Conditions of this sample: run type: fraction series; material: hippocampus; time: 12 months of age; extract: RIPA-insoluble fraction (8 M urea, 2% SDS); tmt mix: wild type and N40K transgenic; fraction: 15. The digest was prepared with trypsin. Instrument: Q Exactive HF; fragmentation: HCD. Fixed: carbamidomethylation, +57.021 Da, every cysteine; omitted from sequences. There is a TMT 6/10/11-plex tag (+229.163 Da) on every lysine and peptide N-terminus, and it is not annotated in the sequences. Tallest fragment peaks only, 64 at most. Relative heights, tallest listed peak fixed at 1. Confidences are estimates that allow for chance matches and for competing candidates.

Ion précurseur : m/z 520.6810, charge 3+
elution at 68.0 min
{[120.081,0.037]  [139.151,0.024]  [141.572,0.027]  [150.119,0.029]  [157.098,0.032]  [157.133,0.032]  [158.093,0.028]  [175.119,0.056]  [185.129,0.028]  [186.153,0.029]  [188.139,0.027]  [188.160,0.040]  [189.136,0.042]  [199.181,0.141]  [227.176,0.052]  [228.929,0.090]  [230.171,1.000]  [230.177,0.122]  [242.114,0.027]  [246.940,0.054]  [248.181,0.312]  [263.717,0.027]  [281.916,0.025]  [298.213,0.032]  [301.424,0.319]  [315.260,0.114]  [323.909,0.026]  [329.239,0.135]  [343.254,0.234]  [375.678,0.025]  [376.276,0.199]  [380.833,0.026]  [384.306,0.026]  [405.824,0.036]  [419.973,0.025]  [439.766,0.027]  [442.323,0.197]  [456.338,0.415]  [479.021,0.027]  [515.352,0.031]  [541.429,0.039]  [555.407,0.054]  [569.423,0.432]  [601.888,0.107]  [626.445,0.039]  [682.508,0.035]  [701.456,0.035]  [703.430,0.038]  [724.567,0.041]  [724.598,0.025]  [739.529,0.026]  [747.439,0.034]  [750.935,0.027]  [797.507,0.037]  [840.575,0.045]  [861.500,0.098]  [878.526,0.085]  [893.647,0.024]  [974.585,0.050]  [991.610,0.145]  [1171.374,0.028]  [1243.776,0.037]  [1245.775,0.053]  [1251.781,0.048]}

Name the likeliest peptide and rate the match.
LLIIGTTSRK
P(correct): 99%

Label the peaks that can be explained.
y1 (376.276), y6 (878.526), y6^2 (439.766), y7 (991.610), b1 (343.254), b2 (456.338), b3 (569.423), b4 (682.508), b5 (739.529), b6 (840.575), y2-NH3 (515.352), y4-NH3 (703.430), y6-NH3 (861.500), y7-NH3 (974.585), a1 (315.260), a3 (541.429), intact tag (230.171)

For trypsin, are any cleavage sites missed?
n = 1; after R9.

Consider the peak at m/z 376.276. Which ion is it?
That peak, m/z 376.276, is y1: the last residue (K), charge 1+.

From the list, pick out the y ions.
y1, y6 and y7.